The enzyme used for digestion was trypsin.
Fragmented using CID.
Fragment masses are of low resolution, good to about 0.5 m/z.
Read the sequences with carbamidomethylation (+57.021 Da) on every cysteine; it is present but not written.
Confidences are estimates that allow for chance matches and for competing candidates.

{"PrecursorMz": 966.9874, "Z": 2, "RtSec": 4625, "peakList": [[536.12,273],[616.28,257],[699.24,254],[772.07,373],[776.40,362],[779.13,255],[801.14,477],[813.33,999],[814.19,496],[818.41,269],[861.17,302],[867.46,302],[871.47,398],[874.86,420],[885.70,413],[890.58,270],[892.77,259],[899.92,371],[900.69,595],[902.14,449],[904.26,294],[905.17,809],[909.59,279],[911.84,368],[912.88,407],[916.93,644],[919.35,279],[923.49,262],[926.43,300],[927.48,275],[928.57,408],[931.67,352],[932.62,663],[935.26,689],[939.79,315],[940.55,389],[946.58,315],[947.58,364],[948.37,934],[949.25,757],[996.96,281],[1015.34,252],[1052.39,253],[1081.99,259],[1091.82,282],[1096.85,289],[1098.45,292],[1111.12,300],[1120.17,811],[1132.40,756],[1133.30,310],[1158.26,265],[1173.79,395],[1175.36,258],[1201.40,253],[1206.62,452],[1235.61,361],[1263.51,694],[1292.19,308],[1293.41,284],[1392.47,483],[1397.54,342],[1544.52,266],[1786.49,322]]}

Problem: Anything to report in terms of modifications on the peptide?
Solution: No modification to report.

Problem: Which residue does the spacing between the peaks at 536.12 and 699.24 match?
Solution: Difference 163.12, in line with tyrosine (Y) (residue mass 163.06).

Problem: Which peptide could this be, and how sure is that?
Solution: IAQDLEMYGVNYFTIR
Estimated confidence: fairly confident, 90%

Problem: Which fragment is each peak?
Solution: y4 536.12, y5 699.24, b7 801.14, y6 813.33, y6 13C 814.19, y14 2+ 874.86, y9 1132.40, y9 13C 1133.30, y10 1263.51, y11 1392.47, b12 1397.54, b13 1544.52

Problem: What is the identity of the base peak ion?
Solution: m/z 813.33 is labelled y6, which refers to the last 6 residues (NYFTIR), charge 1+.

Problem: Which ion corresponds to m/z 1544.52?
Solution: Ion b13 is the peak at m/z 1544.52: the first 13 residues (IAQDLEMYGVNYF), charge 1+.

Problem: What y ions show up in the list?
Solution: y4, y5, y6, y9, y10, y11 and y14.